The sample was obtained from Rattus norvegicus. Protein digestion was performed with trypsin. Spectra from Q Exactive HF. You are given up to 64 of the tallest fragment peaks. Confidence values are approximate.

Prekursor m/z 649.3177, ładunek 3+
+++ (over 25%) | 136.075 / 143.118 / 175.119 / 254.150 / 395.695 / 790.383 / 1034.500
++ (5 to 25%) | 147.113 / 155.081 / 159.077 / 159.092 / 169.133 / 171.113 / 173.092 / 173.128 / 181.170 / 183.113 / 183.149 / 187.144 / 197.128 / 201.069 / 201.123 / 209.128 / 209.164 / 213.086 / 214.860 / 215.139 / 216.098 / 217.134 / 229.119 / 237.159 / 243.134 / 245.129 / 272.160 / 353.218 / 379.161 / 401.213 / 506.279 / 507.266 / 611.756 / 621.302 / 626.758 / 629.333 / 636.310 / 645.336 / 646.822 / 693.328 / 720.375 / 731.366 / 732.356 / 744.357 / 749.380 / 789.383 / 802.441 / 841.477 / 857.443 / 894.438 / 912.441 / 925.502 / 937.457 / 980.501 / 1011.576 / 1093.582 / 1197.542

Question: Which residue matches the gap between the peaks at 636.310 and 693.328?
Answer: With a residue mass of 57.021, glycine (G) matches the gap of 57.018.

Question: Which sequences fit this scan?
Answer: AVTVYTNYPFPGEAFNR
How sure: 99%

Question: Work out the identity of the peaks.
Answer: 136.075 immonium Y, 143.118 a2, 155.081 int PG, 171.113 b2, 173.128 int VT-CO, 175.119 y1, 183.113 int VT-H2O, 201.123 int VT, 216.098 int TN, 217.134 int PF-CO, 245.129 int PF, 254.150 b3-H2O, 272.160 b3, 353.218 b4-H2O, 379.161 int YTN, 395.695 y7 2+, 507.266 y4, 636.310 y5, 693.328 y6, 731.366 b7-H2O, 732.356 b7-NH3, 749.380 b7, 790.383 y7, 894.438 b8-H2O, 912.441 b8, 937.457 y8, 1034.500 y9

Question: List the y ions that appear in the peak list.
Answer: y1, y4, y5, y6, y7, y8 and y9.

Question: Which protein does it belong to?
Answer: Glycogen debranching enzyme (Agl, A6HVA9), residues 43 to 59.